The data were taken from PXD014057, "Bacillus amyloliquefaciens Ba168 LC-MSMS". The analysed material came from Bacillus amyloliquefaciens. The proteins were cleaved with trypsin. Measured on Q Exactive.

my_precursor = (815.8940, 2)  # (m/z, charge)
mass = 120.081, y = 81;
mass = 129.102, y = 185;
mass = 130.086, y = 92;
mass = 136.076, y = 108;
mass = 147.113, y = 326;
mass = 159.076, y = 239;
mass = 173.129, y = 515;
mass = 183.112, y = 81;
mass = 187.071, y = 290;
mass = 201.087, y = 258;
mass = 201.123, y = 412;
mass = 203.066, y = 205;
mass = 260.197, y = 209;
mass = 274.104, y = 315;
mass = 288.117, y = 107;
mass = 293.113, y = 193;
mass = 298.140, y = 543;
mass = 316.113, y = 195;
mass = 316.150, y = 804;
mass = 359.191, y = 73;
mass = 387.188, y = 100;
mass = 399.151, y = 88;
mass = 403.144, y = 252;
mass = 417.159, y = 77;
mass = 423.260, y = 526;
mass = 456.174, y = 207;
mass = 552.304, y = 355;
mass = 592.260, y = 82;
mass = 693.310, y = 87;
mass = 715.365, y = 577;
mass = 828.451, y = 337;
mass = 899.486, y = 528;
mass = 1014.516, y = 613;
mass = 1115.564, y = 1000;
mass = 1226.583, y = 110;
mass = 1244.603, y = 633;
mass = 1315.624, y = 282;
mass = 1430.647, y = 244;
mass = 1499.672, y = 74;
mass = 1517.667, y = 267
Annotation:
y1+ +K 147.11
y2+ +L 260.20
y3+ +Y 423.26
y4+ +E 552.30
y5+ +Y 715.37
y6+ +L 828.45
y7+ +A 899.49
y8+ +D 1014.52
y9+ +T 1115.56
y10+ +E 1244.60
b2+ +LS 201.12
b3+ +D 316.15
b4+ +A 387.19
y1-H2O+ 129.10
y1-NH3+ 130.09
y10-H2O+ 1226.58
b2-H2O+ 183.11
b3-H2O+ 298.14
a2+ 173.13
a4+ 359.19
DA-CO internal 159.08
DA internal 187.07
AE internal 201.09
SD internal 203.07
SDA internal 274.10
TDA internal 288.12
YE internal 293.11
DAE internal 316.11
SDAE internal 403.14
DAET internal 417.16
YEY internal 456.17
immonium Y 136.08
Top candidate: LSDAETDALYEYLK
Match confidence: 0.99
Formula: C73H111N15O27
Theoretical neutral mass: 1629.7774 Da
Mass error: -2.4 ppm
Matched intensity: 90%
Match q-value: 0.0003
Observed mass: 1629.773 Da